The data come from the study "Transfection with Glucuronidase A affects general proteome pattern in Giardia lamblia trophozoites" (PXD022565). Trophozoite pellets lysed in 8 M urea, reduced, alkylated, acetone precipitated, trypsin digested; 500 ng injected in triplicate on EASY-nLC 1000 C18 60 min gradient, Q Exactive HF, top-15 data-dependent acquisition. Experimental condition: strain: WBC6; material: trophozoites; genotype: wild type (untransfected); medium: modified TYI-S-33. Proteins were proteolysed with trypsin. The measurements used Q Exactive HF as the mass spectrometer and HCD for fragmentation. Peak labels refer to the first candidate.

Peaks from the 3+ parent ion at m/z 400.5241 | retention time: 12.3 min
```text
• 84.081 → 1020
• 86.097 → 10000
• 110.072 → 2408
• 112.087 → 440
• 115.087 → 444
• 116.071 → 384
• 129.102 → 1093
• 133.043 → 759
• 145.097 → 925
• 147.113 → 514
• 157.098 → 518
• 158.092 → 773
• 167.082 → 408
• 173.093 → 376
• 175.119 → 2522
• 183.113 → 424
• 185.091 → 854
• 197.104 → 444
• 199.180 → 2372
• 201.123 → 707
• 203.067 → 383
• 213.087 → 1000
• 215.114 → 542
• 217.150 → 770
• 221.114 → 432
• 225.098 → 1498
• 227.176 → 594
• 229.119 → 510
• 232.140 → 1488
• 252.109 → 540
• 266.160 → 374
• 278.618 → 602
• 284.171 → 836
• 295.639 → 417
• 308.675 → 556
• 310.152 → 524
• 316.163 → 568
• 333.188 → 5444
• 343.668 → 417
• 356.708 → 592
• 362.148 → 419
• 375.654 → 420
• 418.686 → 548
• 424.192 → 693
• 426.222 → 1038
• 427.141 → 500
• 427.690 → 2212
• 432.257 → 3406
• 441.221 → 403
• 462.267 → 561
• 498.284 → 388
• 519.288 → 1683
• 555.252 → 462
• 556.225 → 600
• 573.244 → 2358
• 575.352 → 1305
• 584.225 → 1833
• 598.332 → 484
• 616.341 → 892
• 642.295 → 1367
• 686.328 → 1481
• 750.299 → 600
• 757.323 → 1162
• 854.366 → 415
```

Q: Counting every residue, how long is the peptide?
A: Length: 11 residues.

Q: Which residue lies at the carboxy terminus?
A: Arginine, symbol R.

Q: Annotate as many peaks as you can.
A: y3 333.188 | y4 432.257 | y1 175.119 | imm H 110.072 | b5 584.225 | y5 519.288 | y2 232.140 | a2 145.097 | y6 616.341 | y1-NH3 158.092 | imm C(cam) 133.043 | b4 424.192 | b7-H2O 750.299 | y3-NH3 316.163 | y6++ 308.675 | y2-NH3 215.114 | b3 310.152 | y6-H2O 598.332 | imm R-NH3 112.087 | b7-H2O++ 375.654 | b2 173.093

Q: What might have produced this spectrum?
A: TAHNC(cam)PSVTGR
P(correct): 99%

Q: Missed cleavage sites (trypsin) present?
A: Missed cleavages: none.

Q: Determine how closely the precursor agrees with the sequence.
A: With a calculated m/z of 400.5244, the error comes to -0.7 ppm.

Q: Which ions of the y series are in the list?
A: y1, y2, y3, y4, y5 and y6.

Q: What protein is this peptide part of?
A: Glutamate synthase [nadph] small chain (QR46_2751, A0A132NT26), residues 463 to 473.